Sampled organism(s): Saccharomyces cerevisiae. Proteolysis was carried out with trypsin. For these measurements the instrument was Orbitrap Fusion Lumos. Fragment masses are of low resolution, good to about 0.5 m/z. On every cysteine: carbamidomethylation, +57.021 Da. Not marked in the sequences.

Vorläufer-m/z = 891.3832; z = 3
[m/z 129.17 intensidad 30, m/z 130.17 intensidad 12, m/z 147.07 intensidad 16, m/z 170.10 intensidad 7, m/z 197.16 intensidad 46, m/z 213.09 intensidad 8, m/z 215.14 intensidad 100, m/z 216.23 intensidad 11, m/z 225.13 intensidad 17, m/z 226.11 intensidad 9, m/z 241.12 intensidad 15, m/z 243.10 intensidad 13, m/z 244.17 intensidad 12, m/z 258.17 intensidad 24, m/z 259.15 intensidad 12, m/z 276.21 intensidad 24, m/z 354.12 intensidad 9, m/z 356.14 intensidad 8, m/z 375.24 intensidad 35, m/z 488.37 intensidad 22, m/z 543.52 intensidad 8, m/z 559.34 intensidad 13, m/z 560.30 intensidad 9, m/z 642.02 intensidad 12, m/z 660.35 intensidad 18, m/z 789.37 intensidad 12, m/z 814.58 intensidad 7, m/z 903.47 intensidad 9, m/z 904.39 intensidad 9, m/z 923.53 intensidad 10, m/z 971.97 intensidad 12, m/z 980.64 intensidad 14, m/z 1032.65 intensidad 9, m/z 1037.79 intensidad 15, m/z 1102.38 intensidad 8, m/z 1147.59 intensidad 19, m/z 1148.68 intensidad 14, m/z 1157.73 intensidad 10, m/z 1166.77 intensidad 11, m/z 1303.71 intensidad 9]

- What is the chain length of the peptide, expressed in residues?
  23 residues.

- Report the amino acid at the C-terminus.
  Residue: lysine (K).

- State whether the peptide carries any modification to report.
  Yes. Modification(s): phosphorylation on S7.

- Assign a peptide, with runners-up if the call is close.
  EIEEDNS[+79.9663]DNDKGVDENETAIVEK (99%)

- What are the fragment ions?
  a2 215.14, y3 375.24, y1-H2O 129.17, y2-H2O 258.17, y2 276.21, y4 488.37, y10 1147.59, y6 660.35, b2-H2O 225.13, y1 147.07, y10 isotope 1148.68, b2 243.10, y5 559.34, y17++ 971.97, y7 789.37, y21-H3PO4++ 1166.77, y9 1032.65, y8 903.47, b3-H2O 354.12, y12 1303.71

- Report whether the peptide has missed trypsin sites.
  1: after K11.

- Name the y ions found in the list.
  y1, y2, y3, y4, y5, y6, y7, y8, y9, y10, y12 and y17.

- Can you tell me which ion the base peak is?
  Peak m/z 215.14 -> a2: the first 2 residues (EI), charge 1+, minus CO.